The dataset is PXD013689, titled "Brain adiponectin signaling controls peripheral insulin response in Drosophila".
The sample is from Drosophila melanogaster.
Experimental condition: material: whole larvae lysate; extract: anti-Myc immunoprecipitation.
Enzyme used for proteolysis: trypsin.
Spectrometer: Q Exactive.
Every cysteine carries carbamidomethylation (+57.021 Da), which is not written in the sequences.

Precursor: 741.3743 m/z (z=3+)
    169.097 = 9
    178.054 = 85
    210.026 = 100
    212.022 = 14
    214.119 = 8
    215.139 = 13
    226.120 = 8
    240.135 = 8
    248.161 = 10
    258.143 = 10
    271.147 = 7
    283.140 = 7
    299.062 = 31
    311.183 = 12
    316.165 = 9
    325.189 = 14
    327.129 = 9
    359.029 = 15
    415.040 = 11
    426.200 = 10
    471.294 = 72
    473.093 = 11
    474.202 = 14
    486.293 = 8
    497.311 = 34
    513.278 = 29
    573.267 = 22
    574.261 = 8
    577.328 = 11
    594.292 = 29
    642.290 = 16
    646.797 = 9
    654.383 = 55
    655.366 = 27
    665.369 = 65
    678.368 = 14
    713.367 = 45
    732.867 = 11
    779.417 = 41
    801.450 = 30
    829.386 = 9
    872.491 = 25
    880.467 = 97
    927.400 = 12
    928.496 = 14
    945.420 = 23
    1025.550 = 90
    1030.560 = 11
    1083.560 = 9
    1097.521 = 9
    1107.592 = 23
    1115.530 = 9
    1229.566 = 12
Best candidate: EIEKDNTDVANITTTTEVTK
Match probability: 0.90
Elemental formula: C92H156N24O39 | Theoretical neutral mass: 2221.0962 Da | Intensity explained: 21% | Bond coverage: 8 of 19 | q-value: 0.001 | Stretches of unproven order: E1-D8, V9-A10, T16-V18, T19-K20
Labelled peaks: y8+ = 880.467, y7+ = 779.417, b8+ = 945.420, y10+ = 1107.592, y6+ = 678.368, a2+ = 215.139, b11+ = 1229.566, b8-H2O+ = 927.400, y5+ = 577.328, y2+ = 248.161, b10+ = 1115.530, b10-H2O+ = 1097.521